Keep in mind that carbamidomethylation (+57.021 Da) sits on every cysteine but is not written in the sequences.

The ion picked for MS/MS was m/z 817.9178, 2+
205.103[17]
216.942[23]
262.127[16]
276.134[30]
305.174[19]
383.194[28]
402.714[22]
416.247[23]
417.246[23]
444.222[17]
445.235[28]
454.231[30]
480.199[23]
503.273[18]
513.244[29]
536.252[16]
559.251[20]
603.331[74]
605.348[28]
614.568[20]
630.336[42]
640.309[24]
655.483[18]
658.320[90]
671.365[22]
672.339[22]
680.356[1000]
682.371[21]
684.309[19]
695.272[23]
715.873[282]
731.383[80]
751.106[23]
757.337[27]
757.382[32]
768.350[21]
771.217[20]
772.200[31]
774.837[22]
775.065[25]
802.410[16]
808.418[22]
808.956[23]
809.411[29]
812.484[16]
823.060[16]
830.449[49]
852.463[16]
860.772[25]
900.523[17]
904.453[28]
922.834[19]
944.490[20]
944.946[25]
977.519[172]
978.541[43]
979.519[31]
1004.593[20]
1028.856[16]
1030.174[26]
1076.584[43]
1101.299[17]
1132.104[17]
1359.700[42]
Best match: GFAPADVFVQWLQ(+0.98)R [95%]
Elemental formula: C78H111N19O20
Theoretical neutral mass: 1633.8253 Da
Precursor error: -2.6 ppm
Backbone bonds with an ion: 9 of 13
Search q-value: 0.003
Observed mass: 1633.821 Da
Ions assigned: 417.25 y3; 603.33 y4; 731.38 y5; 830.45 y6; 977.52 y7; 1076.58 y8; 1359.70 y11; 680.36 y11(2+); 715.87 y12(2+); 276.13 b3; 444.22 b5; 559.25 b6; 658.32 b7; 904.45 b9; 640.31 b7-H2O; 809.41 precursor-NH3(2+); 383.19 internal PADV

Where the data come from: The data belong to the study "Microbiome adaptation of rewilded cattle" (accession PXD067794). Species of origin: Bos taurus. Conditions of this sample: material: feces; setting: rewilded free-ranging herd, forest and coastal foraging; extract: microbial cell protein, in-gel tryptic digest. Protease for the digest: trypsin. Acquisition was done on timsTOF Pro.